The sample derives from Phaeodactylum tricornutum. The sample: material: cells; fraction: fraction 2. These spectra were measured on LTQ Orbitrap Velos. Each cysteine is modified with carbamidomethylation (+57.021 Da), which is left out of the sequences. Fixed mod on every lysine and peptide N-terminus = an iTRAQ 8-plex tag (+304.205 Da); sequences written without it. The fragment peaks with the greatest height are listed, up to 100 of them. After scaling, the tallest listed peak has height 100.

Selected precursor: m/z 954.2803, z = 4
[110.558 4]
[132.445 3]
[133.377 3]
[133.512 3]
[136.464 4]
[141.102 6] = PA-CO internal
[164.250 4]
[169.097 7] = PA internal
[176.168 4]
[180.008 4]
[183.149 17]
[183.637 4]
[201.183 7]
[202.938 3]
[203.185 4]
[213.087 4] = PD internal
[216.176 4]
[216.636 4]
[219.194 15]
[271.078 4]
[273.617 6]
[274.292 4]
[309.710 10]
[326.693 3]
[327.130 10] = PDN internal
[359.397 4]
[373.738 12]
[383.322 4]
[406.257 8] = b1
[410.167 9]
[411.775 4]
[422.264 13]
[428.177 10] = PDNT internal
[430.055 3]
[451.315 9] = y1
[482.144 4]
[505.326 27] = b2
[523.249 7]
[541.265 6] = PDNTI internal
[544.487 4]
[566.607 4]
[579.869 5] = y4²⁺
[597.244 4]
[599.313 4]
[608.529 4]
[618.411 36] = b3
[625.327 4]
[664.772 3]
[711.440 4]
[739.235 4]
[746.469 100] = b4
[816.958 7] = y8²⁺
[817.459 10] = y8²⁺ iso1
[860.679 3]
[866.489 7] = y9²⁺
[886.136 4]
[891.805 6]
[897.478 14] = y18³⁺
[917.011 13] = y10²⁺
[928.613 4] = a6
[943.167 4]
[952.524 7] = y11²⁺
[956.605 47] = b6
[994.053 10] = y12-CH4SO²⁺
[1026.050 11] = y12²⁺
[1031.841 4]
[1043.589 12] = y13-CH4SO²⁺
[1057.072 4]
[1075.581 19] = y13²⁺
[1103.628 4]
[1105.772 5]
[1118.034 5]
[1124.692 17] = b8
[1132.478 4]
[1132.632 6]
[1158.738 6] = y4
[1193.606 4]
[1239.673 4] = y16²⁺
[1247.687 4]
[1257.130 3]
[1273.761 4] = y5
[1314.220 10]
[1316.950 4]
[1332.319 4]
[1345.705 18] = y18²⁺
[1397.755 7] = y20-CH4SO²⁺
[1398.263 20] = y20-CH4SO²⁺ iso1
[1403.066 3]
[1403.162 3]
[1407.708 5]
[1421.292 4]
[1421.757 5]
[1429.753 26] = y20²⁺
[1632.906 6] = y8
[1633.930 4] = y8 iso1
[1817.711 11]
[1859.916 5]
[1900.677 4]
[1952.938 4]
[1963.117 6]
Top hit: TVLQPLPAPDNTIVM(ox)ATVTEEDKQFK, confident